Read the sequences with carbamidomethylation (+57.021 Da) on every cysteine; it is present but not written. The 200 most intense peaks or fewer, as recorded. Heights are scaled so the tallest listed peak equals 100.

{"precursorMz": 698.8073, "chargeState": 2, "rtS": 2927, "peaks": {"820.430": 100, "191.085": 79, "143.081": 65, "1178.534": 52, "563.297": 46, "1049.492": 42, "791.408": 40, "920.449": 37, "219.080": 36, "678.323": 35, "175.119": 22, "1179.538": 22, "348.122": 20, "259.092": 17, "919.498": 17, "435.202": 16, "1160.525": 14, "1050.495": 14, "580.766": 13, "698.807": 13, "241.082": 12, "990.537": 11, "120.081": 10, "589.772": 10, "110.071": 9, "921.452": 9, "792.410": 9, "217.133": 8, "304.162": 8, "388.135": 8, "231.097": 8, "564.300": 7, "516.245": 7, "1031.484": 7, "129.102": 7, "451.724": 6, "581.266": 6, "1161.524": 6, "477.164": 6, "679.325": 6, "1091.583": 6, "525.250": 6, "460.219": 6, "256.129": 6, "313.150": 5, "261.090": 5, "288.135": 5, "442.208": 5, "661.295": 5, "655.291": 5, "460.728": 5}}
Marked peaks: 175.119 y1, 191.085 a2, 219.080 b2, 231.097 internal EE-CO, 241.082 internal EE-H2O, 259.092 internal EE, 261.090 internal ME, 304.162 y2, 348.122 b3, 388.135 internal EEE, 435.202 y3, 451.724 y7-H2O²⁺, 460.728 y7²⁺, 477.164 b4, 516.245 y8-H2O²⁺, 525.250 y8²⁺, 563.297 y4, 564.300 y4+i, 580.766 y9-H2O²⁺, 581.266 y9-H2O²⁺+i, 589.772 y9²⁺, 655.291 y10²⁺, 661.295 y5-NH3, 678.323 y5, 679.325 y5+i, 698.807 prec²⁺, 791.408 y6, 792.410 y6+i, 920.449 y7, 921.452 y7+i, 1031.484 y8-H2O, 1049.492 y8, 1050.495 y8+i, 1160.525 y9-H2O, 1161.524 y9-H2O+i, 1178.534 y9, 1179.538 y9+i
Candidate: SMEEELDKMER
Confidence in the match: almost certain
Also possible: none found
PTMs: none; Chemical formula: C55H93N15O23S2; Matched intensity: 72%; From protein: Inactive serine/threonine-protein kinase TEX14 (TEX14, Q8IWB6); Protein positions: 665-675; Species: Homo sapiens; Neutral mass: 1395.600 Da; Order not shown by the fragments: none

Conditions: The origin of the sample is Homo sapiens. Experimental condition: clinical group: histologically normal; time: adult; material: testis; extract: basic reversed-phase peptide fractionation; method: basic reversed-phase fractionation, LTQ Orbitrap Elite; fraction: 14. Proteolysis: trypsin. Dissociation method: HCD.